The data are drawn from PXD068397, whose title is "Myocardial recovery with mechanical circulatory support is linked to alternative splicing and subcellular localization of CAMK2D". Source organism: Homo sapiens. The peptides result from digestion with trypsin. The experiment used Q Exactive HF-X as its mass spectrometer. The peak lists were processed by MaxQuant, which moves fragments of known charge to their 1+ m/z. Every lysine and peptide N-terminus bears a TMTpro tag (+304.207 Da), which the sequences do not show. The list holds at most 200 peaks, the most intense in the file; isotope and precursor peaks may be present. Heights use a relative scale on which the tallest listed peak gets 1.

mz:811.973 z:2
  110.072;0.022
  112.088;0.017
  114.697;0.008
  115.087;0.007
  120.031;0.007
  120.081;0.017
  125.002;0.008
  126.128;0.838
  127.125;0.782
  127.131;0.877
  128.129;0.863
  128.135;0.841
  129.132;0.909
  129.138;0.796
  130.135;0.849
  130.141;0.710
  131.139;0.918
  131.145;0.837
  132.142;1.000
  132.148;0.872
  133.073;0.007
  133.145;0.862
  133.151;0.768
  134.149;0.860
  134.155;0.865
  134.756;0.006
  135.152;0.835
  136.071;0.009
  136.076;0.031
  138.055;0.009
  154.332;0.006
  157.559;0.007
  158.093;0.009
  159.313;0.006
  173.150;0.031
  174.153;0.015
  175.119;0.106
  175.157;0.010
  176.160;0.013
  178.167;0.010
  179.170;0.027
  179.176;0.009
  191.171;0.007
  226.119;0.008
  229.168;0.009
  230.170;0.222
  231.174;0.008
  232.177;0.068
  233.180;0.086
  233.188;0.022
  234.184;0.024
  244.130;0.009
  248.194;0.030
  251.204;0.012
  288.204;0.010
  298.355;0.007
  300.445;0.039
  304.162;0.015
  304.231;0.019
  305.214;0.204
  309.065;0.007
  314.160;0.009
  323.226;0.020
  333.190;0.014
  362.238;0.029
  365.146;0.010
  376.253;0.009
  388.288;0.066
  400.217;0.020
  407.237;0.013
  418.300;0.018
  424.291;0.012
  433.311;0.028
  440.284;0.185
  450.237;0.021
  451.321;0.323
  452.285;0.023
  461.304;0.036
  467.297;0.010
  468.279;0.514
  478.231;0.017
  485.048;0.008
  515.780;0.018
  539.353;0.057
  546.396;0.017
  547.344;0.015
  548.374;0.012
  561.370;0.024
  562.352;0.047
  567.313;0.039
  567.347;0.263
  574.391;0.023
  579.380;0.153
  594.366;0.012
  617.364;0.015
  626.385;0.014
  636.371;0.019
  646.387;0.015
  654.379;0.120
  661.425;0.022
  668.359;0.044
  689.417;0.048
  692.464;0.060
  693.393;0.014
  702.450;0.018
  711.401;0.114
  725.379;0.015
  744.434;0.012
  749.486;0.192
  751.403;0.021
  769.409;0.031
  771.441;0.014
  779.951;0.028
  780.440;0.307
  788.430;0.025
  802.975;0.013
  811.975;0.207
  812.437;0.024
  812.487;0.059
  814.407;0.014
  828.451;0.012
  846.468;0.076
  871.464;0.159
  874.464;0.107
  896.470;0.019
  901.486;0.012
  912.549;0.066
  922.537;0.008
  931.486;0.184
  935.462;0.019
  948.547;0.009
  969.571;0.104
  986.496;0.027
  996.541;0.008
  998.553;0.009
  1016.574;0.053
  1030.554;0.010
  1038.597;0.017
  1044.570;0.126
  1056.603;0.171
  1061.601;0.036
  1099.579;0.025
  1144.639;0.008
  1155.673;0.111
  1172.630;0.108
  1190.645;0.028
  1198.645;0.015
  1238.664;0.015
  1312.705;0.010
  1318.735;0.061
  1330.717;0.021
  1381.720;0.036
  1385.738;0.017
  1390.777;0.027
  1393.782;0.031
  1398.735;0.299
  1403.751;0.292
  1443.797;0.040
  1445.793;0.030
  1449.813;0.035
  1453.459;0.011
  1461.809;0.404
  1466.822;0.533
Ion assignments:
reporter	126.128
reporter	127.125
reporter	127.131
reporter	128.129
reporter	128.135
reporter	129.132
reporter	129.138
reporter	130.135
reporter	130.141
reporter	131.139
reporter	131.145
reporter	132.142
reporter	132.148
reporter	133.145
reporter	133.151
reporter	134.149
reporter	134.155
reporter	135.152
imm. Y	136.076
int VSG-H2O	226.119
int VSG	244.130
intact tag	305.214
int SGYG	365.146
y1-H2O+	433.311
a1+	440.284
y1+	451.321
b1+	468.279
a2+	539.353
y2-H2O+	561.370
y2-NH3+	562.352
b2+	567.347
y2+	579.380
a3+	626.385
b3-H2O+	636.371
b3+	654.379
y3+	692.464
b4-H2O+	693.393
b4+	711.401
y4+	749.486
p-H2O++	802.975
p++	811.975
a5+	846.468
b5+	874.464
y5+	912.549
b6+	931.486
y6+	969.571
a7+	1016.574
y7-H2O+	1038.597
b7+	1044.570
y7+	1056.603
a8+	1144.639
y8+	1155.673
b8+	1172.630
Rank 1: YVSGYGLQK
Est. probability: 0.99
Modified residues: only the fixed ones
Chemical formula: C63[13C]14H121N13[15N]4O20
Theoretical neutral mass: 1621.9325 Da
Share of listed intensity explained: 81%
Backbone bonds with an ion: 8 of 8
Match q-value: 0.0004
From protein: GPI-anchor transamidase component PIGT (PIGT, Q969N2)
Species: Homo sapiens
Order taken from the database: none